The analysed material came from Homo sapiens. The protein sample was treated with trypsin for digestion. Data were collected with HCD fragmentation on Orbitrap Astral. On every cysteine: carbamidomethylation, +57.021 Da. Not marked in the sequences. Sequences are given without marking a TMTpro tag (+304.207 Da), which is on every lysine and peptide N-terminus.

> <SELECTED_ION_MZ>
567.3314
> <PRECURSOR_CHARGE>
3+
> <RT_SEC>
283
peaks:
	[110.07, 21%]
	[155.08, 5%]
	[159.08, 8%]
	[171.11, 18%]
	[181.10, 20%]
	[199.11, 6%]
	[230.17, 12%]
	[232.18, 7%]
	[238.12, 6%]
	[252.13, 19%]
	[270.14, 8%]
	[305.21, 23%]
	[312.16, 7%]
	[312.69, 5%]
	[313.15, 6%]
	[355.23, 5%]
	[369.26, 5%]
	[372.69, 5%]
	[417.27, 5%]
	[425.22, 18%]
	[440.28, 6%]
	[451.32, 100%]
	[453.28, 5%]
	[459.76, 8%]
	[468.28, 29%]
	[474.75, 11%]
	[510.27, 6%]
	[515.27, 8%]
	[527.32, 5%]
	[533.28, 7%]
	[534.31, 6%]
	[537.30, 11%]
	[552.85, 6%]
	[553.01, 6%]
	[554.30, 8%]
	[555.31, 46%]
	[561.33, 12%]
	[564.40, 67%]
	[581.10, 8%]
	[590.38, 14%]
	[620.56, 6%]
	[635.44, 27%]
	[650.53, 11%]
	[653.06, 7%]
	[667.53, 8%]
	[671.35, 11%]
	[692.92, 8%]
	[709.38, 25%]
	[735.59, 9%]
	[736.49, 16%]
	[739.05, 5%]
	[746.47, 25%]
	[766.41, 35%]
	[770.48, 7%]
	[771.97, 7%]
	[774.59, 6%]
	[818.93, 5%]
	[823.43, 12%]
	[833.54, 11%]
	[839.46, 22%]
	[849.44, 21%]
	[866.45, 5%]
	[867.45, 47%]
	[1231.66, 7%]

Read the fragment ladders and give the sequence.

Precursor (3+) at m/z 567.3314: neutral mass 1698.972 Da.

Starting from water plus a proton (19.018), the y series reads from the C-terminus:
y1 451.32: +432.30 = K(+304.21)
y2 564.40: +113.08 = L/I
y3 635.44: +71.04 = A
y4 736.49: +101.05 = T
y5 833.54: +97.05 = P
Delta mass, final y ion to intact peptide (MH+): 866.44 = a stretch of undetermined residues

b ladder as read from the N-terminus, with a proton (1.007) as the base:
b1 468.28: +467.27 = Y with the terminal +304.21
b2 555.31: +87.03 = S
b4 709.38: +154.07 = a mass that would fit G + P
b5 766.41: +57.03 = G
b6 867.45: +101.04 = T

Combined: YS<154.07>GTPTALK. These steps give only the mass of each gap. L is written for L/I.

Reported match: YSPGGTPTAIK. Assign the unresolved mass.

154.07: PG, 154.074 by calculation
Whole peptide: calculated 1698.980 Da, measured 1698.972.

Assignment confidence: 0.99
Annotated peaks:
- y1+, 451.32
- y2+, 564.40
- y3+, 635.44
- y4+, 736.49
- y5+, 833.54
- y5++, 417.27
- b1+, 468.28
- b2+, 555.31
- b4+, 709.38
- b5+, 766.41
- b6+, 867.45
- b2-H2O+, 537.30
- b6-H2O+, 849.44
- b10-H2O+, 1231.66
- a1+, 440.28
- a2+, 527.32
- parent-H2O+++, 561.33
- int PG, 155.08
- int GT, 159.08
- int TP-CO, 171.11
- int TP-H2O, 181.10
- int TP, 199.11
- int PTA-H2O, 252.13
- int PTA, 270.14
- int PGGT, 313.15
- cleaved tag, 305.21